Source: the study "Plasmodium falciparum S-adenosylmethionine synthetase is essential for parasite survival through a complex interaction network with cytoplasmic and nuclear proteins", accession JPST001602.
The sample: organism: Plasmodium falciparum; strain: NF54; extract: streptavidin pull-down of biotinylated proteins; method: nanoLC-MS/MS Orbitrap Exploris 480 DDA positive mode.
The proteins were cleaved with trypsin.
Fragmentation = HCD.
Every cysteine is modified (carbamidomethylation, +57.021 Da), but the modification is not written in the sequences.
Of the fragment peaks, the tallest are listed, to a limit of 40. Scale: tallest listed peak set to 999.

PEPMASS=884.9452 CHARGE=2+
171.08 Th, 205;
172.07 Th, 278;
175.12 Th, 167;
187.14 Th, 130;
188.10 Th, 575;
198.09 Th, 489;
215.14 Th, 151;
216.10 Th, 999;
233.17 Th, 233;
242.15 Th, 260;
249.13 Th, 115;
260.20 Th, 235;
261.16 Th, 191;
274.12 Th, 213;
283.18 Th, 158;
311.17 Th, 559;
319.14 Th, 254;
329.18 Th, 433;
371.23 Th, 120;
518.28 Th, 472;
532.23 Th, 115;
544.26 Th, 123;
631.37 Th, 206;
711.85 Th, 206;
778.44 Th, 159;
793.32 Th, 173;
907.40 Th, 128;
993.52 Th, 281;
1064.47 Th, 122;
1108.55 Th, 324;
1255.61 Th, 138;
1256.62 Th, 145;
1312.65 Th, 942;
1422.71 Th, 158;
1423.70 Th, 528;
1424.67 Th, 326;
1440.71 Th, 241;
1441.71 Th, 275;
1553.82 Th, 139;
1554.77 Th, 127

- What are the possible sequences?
  1) NTIQGFDTNFIEELK | 99%

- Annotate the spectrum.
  {"187.14": "int. TI-CO", "188.10": "a2", "198.09": "b2-H2O", "215.14": "int. TI", "216.10": "b2", "233.17": "int. FI-CO", "242.15": "int. IQ", "260.20": "y2", "261.16": "int. FI", "311.17": "b3-H2O", "329.18": "b3", "371.23": "y3-H2O", "518.28": "y4", "631.37": "y5", "711.85": "y12-H2O++", "778.44": "y6", "993.52": "y8", "1108.55": "y9", "1255.61": "y10", "1256.62": "y10 M+1", "1312.65": "y11", "1422.71": "y12-H2O", "1423.70": "y12-NH3", "1440.71": "y12", "1441.71": "y12 M+1"}